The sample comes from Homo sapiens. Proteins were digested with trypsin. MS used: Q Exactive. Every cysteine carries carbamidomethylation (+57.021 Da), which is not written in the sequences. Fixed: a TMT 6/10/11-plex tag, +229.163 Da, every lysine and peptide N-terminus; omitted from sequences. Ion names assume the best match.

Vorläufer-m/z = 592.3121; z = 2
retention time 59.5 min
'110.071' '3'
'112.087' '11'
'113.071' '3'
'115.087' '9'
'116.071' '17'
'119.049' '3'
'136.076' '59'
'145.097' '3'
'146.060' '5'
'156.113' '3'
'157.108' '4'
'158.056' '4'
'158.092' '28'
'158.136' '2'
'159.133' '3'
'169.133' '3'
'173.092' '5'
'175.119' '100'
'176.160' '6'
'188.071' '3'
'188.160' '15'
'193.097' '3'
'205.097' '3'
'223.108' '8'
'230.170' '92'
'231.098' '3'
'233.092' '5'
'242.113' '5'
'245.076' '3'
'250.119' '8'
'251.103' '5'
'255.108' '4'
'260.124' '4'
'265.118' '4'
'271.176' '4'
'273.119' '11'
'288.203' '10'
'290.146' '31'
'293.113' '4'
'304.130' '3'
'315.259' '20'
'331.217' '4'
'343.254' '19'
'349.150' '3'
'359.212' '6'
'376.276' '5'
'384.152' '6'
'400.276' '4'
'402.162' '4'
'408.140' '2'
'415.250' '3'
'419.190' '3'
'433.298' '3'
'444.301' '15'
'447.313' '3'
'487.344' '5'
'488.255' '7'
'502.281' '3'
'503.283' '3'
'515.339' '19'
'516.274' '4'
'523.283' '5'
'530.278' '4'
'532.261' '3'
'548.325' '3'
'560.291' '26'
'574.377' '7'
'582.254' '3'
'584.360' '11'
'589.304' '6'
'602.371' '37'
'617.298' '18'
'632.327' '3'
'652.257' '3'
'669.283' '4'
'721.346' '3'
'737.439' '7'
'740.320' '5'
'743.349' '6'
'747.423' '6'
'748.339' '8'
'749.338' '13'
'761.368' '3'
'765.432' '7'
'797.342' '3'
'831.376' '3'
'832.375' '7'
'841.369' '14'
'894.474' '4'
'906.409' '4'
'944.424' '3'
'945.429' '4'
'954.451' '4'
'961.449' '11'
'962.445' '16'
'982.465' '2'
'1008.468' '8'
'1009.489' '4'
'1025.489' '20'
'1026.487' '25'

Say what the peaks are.
m/z 112.087: imm. R-NH3
m/z 136.076: imm. Y
m/z 145.097: internal TA-CO
m/z 157.108: y1-H2O
m/z 158.092: y1-NH3
m/z 173.092: internal TA
m/z 175.119: y1
m/z 223.108: internal SY-CO
m/z 230.170: tag ion
m/z 233.092: internal SY-H2O
m/z 242.113: internal TAS-H2O
m/z 245.076: internal ED
m/z 251.103: internal SY
m/z 260.124: internal TAS
m/z 265.118: internal YE-CO
m/z 273.119: y2-NH3
m/z 290.146: y2
m/z 293.113: internal YE
m/z 315.259: a1
m/z 343.254: b1
m/z 402.162: y3-NH3
m/z 408.140: internal YED
m/z 419.190: y3
m/z 444.301: b2
m/z 487.344: a3
m/z 515.339: b3
m/z 574.377: a4
m/z 582.254: y4
m/z 584.360: b4-H2O
m/z 602.371: b4
m/z 652.257: y5-NH3
m/z 669.283: y5
m/z 737.439: a5
m/z 740.320: y6
m/z 747.423: b5-H2O
m/z 765.432: b5
m/z 841.369: y7
m/z 894.474: b6

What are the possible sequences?
* ITASYEDR [99%]